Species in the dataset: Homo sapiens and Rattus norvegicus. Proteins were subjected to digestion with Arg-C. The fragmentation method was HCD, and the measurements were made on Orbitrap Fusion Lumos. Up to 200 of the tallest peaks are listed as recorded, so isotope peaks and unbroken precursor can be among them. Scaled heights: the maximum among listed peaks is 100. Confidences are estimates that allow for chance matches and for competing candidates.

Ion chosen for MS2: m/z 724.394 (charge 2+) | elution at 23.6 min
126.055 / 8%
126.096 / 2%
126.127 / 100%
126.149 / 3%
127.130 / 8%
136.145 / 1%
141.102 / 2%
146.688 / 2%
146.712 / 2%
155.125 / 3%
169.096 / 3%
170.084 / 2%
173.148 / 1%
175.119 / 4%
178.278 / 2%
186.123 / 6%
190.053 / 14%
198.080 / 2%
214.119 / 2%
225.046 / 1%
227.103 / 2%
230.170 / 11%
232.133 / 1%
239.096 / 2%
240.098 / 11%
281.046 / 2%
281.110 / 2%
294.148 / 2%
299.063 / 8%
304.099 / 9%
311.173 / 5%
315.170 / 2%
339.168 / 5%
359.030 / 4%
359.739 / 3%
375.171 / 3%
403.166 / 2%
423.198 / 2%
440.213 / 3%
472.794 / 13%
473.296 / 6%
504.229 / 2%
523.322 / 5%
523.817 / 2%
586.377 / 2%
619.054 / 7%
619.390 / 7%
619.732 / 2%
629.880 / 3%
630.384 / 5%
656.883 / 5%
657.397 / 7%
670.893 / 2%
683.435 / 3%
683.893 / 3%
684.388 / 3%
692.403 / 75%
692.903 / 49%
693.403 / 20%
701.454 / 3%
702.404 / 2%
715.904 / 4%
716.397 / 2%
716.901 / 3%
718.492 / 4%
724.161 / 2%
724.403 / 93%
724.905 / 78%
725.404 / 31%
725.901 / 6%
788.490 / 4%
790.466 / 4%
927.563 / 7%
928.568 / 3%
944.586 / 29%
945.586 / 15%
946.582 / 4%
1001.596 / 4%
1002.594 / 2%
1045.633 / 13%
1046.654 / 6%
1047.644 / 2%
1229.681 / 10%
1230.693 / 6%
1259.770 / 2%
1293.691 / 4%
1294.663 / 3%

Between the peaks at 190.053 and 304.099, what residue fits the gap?
Taking the difference yields 114.046, in agreement with asparagine (N), residue mass 114.043.

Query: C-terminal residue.
It is arginine (R).

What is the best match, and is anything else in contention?
(+42.01)-M(+15.99)NVTPEVK(+229.16)SR
Probability: 95%

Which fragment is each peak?
126.127: reporter, 724.403: parent++, 724.905: parent++ iso1, 692.403: parent-CH4SO++, 692.903: parent-CH4SO++ iso1, 725.404: parent++ iso2, 944.586: y6, 693.403: parent-CH4SO++ iso2, 945.586: y6 iso1, 190.053: b1, 472.794: y6++, 1045.633: y7, 230.170: tag ion, 304.099: b2, 127.130: reporter, 927.563: y6-NH3, 473.296: y6++ iso1, 725.901: parent++ iso3, 523.322: y7++, 339.168: b3-CH4SO, 718.492: y4, 175.119: y1, 946.582: y6 iso2, 375.171: a3, 928.568: y6-NH3 iso1, 701.454: y4-NH3, 629.880: y9++, 683.435: internal PEVK(+229.16), 403.166: b3, 315.170: internal NVT